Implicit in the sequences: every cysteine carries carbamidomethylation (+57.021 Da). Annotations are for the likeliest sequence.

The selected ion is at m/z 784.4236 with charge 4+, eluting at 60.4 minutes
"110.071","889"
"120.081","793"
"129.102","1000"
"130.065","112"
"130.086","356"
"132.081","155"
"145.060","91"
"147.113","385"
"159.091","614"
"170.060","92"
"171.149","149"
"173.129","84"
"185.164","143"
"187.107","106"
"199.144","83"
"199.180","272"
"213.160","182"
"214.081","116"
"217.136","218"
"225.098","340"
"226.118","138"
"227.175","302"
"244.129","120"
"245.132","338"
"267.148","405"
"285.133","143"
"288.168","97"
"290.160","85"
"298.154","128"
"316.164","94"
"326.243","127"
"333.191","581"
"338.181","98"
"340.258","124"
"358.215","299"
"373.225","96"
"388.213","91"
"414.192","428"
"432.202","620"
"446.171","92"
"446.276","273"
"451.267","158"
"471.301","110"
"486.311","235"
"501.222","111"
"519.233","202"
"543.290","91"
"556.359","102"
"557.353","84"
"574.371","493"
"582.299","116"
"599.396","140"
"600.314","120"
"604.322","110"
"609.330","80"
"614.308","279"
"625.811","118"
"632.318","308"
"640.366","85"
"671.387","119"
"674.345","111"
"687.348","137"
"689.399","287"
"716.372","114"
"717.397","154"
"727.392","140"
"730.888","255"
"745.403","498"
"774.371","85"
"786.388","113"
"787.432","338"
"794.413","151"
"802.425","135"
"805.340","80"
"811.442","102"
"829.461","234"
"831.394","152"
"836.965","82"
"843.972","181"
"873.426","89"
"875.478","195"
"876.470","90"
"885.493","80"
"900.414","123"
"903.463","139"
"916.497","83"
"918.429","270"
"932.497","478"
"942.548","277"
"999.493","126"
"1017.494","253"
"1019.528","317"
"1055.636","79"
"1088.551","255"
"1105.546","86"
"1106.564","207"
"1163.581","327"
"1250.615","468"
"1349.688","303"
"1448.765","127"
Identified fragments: 147.113: y1 | 333.191: y2 | 446.276: y3 | 574.371: y4 | 689.399: y5 | 875.478: y6 | 932.497: y7 | 1019.528: y8 | 1106.564: y9 | 1163.581: y10 | 582.299: y10(2+) | 1250.615: y11 | 625.811: y11(2+) | 1349.688: y12 | 432.202: b3 | 519.233: b4 | 632.318: b5 | 745.403: b6 | 802.425: b7 | 903.463: b8 | 1088.551: b10 | 674.345: b12(2+) | 730.888: b13(2+) | 787.432: b14(2+) | 843.972: b15(2+) | 129.102: y1-H2O | 130.086: y1-NH3 | 316.164: y2-NH3 | 556.359: y4-H2O | 671.387: y5-H2O | 716.372: y13-NH3(2+) | 885.493: y16-H2O(2+) | 414.192: b3-H2O | 501.222: b4-H2O | 614.308: b5-H2O | 727.392: b6-H2O | 600.314: b11-NH3(2+) | 267.148: a2 | 604.322: a5 | 145.060: internal SG | 171.149: internal VV-CO | 185.164: internal IV-CO | 187.107: internal VS | 199.144: internal VV | 199.180: internal LL-CO | 213.160: internal IV | 217.136: internal ML-CO | 225.098: internal HS | 227.175: internal LL | 244.129: internal DK | 245.132: internal ML | 285.133: internal FH | 326.243: internal IIV | 338.181: internal HSL | 340.258: internal LII | 358.215: internal MLI | 373.225: internal KML | 451.267: internal HSLL | 471.301: internal MLII | 486.311: internal KMLI | 543.290: internal WDKL | 110.071: imm. H | 120.081: imm. F | 159.091: imm. W
Suggested sequence: FFHSLLGTNAKMLIIVVSGSSGWDKLWK (99%)
Chemical formula: C148H228N36O37S; Calculated mass: 3133.6787 Da; Precursor mass error: -4.3 ppm; Backbone bonds with an ion: 23 of 27; Source protein: Histamine N-methyltransferase (HNMT, P50135); Protein positions: 157-184; Order taken from the database: F1-H3, N9-A10, K11-M12

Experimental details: Sample organism: Homo sapiens. Protease for the digest: trypsin. The peptide ions were fragmented by HCD.